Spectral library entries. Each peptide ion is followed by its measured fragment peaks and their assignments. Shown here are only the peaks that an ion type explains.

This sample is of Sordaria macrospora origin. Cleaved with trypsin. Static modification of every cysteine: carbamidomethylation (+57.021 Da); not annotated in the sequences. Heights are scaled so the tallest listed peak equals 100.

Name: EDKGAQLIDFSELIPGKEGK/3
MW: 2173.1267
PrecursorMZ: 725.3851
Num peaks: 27
186.1244 2 y2-H2O
204.1343 4 y2
217.0806 3 a2
283.1765 6 internal-PGK
308.1741 4 y6^2
315.1660 2 y3-H2O
330.1643 3 internal-SEL
333.1763 4 y3
345.1813 3 a3
412.2200 7 internal-PGKE
461.2729 2 y4
518.2897 3 y5
597.3376 9 y6-H2O
611.2813 2 b6-H2O
615.3455 100 y6
728.4329 16 y7
742.3750 3 b7
837.4447 7 y15^2
841.5184 4 y8
855.4532 6 b8
952.4739 4 b9-H2O
970.4999 13 b9
1057.5929 3 y10
1204.5785 5 b11
1315.6123 4 b12-H2O
1333.6094 11 b12
1446.6941 6 b13
Estimated confidence: 0.99

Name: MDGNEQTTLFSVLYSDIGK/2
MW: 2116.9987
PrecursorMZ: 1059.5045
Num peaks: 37
147.1114 6 y1
172.0713 3 internal-GN
186.1241 5 y2-H2O
204.1342 40 y2
216.0968 2 internal-NE-CO
240.0990 2 internal-EQ-H2O
244.0927 12 internal-NE
247.0744 17 b2
258.1100 3 internal-EQ
287.0983 13 internal-DGN
304.0950 5 b3
317.2179 30 y3
366.1292 5 internal-YSD
400.1267 5 b4-H2O
401.1131 5 b4-NH3
415.2249 3 y4-NH3
416.1387 19 internal-DGNE
418.1400 14 b4
429.1734 3 internal-GNEQ
432.2441 18 y4
519.2780 61 y5
529.1738 10 b5-H2O
530.1613 3 b5-NH3
547.1803 28 b5
658.2195 9 b6-NH3
675.2445 5 b6
682.3398 67 y6
795.4269 67 y7
860.3159 5 b8-NH3
894.4918 29 y8
981.5278 85 y9
1128.5958 100 y10
1241.6788 55 y11
1342.7313 46 y12
1443.7634 31 y13
1444.7786 54 y13+i
1554.7875 23 y14-NH3
Estimated confidence: 0.99